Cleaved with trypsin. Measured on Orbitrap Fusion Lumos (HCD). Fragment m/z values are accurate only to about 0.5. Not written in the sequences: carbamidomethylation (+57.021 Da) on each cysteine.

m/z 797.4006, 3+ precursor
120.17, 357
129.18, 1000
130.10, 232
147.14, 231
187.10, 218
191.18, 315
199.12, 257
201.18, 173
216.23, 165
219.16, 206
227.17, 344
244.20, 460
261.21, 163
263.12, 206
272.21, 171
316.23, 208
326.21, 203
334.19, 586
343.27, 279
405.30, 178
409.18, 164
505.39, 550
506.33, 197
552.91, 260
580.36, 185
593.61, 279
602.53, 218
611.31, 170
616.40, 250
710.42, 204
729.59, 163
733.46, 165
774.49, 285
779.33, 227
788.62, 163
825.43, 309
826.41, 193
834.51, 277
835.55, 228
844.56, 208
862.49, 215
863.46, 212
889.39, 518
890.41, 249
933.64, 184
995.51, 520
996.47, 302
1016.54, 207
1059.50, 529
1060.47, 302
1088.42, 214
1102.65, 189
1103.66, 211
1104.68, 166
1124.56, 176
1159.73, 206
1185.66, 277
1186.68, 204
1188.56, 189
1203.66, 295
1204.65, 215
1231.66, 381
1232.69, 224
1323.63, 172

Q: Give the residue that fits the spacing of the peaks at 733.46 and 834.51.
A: A gap of 101.05 fits threonine (T), residue mass 101.05.

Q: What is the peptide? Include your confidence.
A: SKFERPVEEEPEVTVEPFNK 0.99

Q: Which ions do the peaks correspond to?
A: 147.14 y1, 261.21 y2, 505.39 y4, 733.46 y6, 834.51 y7, 933.64 y8, 1159.73 y10, 580.36 y10(2+), 1088.42 y18(2+), 216.23 b2, 844.56 b7, 1102.65 b9, 1231.66 b10, 729.59 b12(2+), 779.33 b13(2+), 129.18 y1-18, 199.12 b2-17, 616.40 b10(2+) or y5-18, 120.17 immonium F, 506.33 y4 13C, 1232.69 b10 13C

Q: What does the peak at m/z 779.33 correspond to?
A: That peak, m/z 779.33, is b13(2+): the first 13 residues (SKFERPVEEEPEV), charge 2+.

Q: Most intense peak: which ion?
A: m/z 129.18 is identified as y1-18, representing the last residue (K), charge 1+ after loss of water.